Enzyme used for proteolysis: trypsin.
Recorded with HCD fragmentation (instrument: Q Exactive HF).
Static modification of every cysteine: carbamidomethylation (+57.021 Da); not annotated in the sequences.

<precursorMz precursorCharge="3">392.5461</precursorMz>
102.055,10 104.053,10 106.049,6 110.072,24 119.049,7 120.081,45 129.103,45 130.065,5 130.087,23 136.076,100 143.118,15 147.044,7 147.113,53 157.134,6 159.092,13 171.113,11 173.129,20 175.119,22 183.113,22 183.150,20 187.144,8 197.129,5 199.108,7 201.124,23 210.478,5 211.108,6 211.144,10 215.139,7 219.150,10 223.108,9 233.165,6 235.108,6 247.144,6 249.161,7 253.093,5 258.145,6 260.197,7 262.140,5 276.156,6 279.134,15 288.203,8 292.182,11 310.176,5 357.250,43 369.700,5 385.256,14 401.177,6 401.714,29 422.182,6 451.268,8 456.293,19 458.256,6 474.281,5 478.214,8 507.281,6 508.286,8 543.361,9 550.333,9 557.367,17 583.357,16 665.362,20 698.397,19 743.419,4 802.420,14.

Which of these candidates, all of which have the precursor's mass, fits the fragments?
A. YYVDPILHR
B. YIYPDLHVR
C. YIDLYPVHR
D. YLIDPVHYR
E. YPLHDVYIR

E: YPLHDVYIR. Match counts for b and y ions: 1 for A, 1 for B, 1 for C, 1 for D and 8 for E.

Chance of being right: 0.99
Marked peaks: 136.076 immonium Y | 401.714 y6 2+ | 110.072 immonium H | 175.119 y1 | 665.362 y5 | 802.420 y6 | 550.333 y4 | 451.268 y3 | 288.203 y2 | 458.256 y7 2+